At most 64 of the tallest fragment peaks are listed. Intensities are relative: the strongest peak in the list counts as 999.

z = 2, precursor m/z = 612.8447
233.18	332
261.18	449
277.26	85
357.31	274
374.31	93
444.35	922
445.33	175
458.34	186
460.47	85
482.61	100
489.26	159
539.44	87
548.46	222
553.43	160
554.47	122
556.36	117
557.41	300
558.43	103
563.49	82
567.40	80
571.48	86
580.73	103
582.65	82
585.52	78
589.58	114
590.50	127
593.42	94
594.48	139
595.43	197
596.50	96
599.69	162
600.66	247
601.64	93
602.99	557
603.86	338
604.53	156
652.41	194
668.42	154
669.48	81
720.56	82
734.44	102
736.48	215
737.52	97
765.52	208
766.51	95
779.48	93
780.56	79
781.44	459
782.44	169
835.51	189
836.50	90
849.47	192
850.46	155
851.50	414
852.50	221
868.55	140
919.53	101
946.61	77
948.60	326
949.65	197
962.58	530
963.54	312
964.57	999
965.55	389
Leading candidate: unknown

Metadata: Cleaved with trypsin. Spectra from LTQ Orbitrap Velos. MS2 resolution: low (0.5 m/z tolerance).